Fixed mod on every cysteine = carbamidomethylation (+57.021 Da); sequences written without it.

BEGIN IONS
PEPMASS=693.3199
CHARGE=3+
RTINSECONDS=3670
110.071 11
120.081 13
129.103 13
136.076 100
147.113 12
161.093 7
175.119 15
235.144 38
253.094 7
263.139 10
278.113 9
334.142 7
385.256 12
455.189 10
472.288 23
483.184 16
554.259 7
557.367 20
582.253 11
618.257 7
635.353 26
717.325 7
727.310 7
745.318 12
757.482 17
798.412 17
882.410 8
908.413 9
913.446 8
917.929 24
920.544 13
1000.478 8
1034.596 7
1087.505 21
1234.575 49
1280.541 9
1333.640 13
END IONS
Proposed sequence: VYTEDHVFSSDYYSPLR
Reliability: 0.99
Modified residues: none
Chemical formula: C95H132N22O31
Theoretical neutral mass: 2076.9429 Da
Cleavages seen: 11 of 16
Source protein: Ras GTPase-activating protein 3 (RASA3, Q14644)
Species: Homo sapiens
Residues whose order the peaks leave open: V1-Y2, T3-H6, P15-L16
Identified fragments: {"Imm-H": 110.071, "Imm-F": 120.081, "Imm-Y": 136.076, "y1": 175.119, "a2": 235.144, "internal DH": 253.094, "b2": 263.139, "y3": 385.256, "y4": 472.288, "internal TEDH": 483.184, "y5": 635.353, "a6": 717.325, "b6-H2O": 727.310, "b6": 745.318, "y6": 798.412, "y15²⁺": 908.413, "y7": 913.446, "y8": 1000.478, "y9": 1087.505, "y10": 1234.575, "b11": 1280.541, "y11": 1333.640}

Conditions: Species sampled: Homo sapiens. Recorded for this sample: clinical group: histologically normal; time: adult; material: natural killer cells; extract: SDS-PAGE gel protein fractionation; method: gel fractionation, LTQ Orbitrap Elite; fraction: 12. Dissociation method: HCD.